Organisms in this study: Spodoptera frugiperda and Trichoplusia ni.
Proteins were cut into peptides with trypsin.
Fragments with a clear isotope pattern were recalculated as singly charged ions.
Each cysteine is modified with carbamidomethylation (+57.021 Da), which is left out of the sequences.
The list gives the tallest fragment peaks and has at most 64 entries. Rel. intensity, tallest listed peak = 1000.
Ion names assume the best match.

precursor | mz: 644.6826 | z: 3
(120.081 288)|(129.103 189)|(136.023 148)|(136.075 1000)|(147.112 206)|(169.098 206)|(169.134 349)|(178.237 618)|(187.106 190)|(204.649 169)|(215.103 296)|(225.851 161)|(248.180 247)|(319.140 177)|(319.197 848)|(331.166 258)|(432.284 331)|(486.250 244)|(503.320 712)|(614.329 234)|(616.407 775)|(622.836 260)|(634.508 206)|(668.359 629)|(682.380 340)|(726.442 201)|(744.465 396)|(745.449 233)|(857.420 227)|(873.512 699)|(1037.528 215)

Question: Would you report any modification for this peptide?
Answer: Modifications to report: none.

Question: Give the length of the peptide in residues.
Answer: Its length is 18 residues.

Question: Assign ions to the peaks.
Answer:
ion	m/z
Imm-Y	136.08
y(3)	319.20
y(6)	616.41
y(5)	503.32
y(8)	873.51
b(7)	668.36
y(7)	744.47
y(4)	432.28
b(2)	215.10
y(1)	147.11
y(7)-H2O	726.44
a(2)	187.11
y(1)-H2O	129.10

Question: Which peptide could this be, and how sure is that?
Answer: VDPVSGLIDYEQLAITAK
Est. probability: 99%

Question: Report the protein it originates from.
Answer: Serine hydroxymethyltransferase (LOC113491873, A0A7E5V9B9, Trichoplusia ni), residues 209 to 226.

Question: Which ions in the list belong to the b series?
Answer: b2 and b7.

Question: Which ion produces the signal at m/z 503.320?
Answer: The ion y(5) accounts for m/z 503.320: the last 5 residues (AITAK), charge 1+.